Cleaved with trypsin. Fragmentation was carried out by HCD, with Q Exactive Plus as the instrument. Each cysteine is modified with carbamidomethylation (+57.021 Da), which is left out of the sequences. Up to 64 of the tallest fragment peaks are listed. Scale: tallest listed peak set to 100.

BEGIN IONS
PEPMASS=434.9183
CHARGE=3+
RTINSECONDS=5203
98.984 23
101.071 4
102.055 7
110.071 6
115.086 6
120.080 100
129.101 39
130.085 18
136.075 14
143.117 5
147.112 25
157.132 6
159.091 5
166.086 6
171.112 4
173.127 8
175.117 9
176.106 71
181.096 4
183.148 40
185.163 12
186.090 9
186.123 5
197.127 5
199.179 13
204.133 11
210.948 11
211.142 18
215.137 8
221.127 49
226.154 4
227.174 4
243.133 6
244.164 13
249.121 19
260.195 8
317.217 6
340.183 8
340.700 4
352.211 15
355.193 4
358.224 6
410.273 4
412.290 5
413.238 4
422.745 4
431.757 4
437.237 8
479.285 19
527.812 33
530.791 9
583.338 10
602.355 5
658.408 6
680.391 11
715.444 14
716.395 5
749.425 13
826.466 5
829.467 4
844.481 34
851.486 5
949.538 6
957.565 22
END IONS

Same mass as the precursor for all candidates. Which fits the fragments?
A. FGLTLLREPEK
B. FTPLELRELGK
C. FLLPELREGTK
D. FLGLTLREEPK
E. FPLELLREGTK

Answer: B (FTPLELRELGK). Number of matched b and y ions: 1 for A, 12 for B, 2 for C, 2 for D and 2 for E.

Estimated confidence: near certain
Assignments:
- 102.055: imm. E
- 120.080: imm. F
- 129.101: y1-H2O
- 130.085: y1-NH3
- 143.117: int. LG-CO
- 147.112: y1
- 171.112: int. LG
- 183.148: int. PL-CO
- 186.123: y2-H2O
- 204.133: y2
- 211.142: int. PL
- 215.137: int. LE-CO
- 221.127: a2
- 243.133: int. LE
- 249.121: b2
- 317.217: y3
- 340.183: int. PLE
- 352.211: y9 3+
- 358.224: y6 2+
- 422.745: y7 2+
- 479.285: y8 2+
- 527.812: y9 2+
- 602.355: y5
- 715.444: y6
- 826.466: y7-H2O
- 844.481: y7
- 957.565: y8